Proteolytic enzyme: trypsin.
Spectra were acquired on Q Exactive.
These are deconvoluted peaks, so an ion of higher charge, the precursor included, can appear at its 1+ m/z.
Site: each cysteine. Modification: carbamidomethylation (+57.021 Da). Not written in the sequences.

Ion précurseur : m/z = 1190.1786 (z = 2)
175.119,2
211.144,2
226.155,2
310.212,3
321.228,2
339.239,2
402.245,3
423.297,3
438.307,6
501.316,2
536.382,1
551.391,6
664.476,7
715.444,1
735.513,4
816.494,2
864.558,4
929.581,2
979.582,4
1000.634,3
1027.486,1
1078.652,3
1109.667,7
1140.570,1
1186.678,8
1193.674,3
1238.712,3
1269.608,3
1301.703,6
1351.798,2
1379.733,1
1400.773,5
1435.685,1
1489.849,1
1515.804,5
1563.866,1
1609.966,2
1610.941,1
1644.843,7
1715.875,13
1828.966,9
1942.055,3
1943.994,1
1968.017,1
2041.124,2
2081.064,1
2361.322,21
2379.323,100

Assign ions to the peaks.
{"175.119": "y1", "211.144": "int. PL", "226.155": "b2", "310.212": "int. PLV", "321.228": "b3-H2O", "339.239": "b3", "402.245": "y3", "423.297": "int. PLVI", "438.307": "b4", "501.316": "y4", "536.382": "int. PLVII", "551.391": "b5", "664.476": "b6", "715.444": "y6", "735.513": "b7", "816.494": "y7", "864.558": "b8", "929.581": "y8", "979.582": "b9", "1078.652": "b10", "1186.678": "y11", "1193.674": "b11", "1301.703": "y12", "1379.733": "b13", "1400.773": "y13", "1515.804": "y14", "1563.866": "b15", "1644.843": "y15", "1715.875": "y16", "1828.966": "y17", "1942.055": "y18", "2041.124": "y19"}

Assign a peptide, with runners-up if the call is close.
KPLVIIAEDVDGEALTTLVLNR [99%]

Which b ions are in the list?
b2, b3, b4, b5, b6, b7, b8, b9, b10, b11, b13 and b15.

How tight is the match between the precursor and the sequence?
theoretical_mz=1190.1783; error=+0.2 ppm.

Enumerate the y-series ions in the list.
y1, y3, y4, y6, y7, y8, y11, y12, y13, y14, y15, y16, y17, y18 and y19.